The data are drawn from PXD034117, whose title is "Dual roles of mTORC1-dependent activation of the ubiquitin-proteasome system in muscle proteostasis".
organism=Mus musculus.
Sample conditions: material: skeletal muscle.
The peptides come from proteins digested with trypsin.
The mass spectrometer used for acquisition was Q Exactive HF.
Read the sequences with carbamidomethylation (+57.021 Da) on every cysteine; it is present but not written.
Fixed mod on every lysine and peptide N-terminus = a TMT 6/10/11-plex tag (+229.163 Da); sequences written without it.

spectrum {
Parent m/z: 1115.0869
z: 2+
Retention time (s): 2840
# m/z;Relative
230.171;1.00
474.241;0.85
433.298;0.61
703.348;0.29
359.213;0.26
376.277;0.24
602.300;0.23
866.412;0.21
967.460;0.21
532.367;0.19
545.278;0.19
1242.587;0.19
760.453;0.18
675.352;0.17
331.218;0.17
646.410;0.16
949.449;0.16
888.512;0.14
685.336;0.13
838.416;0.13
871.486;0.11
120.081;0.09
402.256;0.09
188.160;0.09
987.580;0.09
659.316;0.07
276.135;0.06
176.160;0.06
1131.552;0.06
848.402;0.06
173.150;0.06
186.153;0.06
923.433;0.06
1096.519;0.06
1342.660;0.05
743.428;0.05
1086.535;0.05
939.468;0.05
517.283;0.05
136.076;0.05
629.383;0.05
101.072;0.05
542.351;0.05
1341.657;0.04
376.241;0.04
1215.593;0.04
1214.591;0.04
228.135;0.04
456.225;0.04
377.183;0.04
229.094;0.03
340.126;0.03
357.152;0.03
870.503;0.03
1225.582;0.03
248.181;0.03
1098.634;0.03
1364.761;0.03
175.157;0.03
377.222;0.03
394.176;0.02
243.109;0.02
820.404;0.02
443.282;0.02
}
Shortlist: {"EDAGTYTFQVQNNVGK": "confident"}
Modified residues: only the fixed ones
Calculated mass: 2228.1479 Da
Precursor mass error: +5.1 ppm
Bond coverage: 14 of 15
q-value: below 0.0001
Taxon: Mus musculus
Measured neutral mass: 2228.159 Da
Residues whose order the peaks leave open: F8-Q9
Ions assigned: 101.07 (Imm-Q), 120.08 (Imm-F), 136.08 (Imm-Y), 228.14 (internal-QV), 229.09 (internal-NN), 230.17 (cleaved tag), 243.11 (internal-QN), 276.14 (internal-FQ), 331.22 (a1), 357.15 (internal-QNN), 359.21 (b1), 376.28 (y1), 377.18 (internal-TFQ), 433.30 (y2), 474.24 (b2), 517.28 (a3), 532.37 (y3), 545.28 (b3), 602.30 (b4), 629.38 (y4-NH3), 646.41 (y4), 675.35 (a5), 685.34 (b5-H2O), 703.35 (b5), 743.43 (y5-NH3), 760.45 (y5), 838.42 (a6), 848.40 (b6-H2O), 866.41 (b6), 871.49 (y6-NH3), 888.51 (y6), 939.47 (a7), 949.45 (b7-H2O), 967.46 (b7), 987.58 (y7), 1096.52 (b8-H2O), 1214.59 (a9), 1215.59 (a9 13C), 1242.59 (b9), 1341.66 (b10), 1342.66 (b10 13C)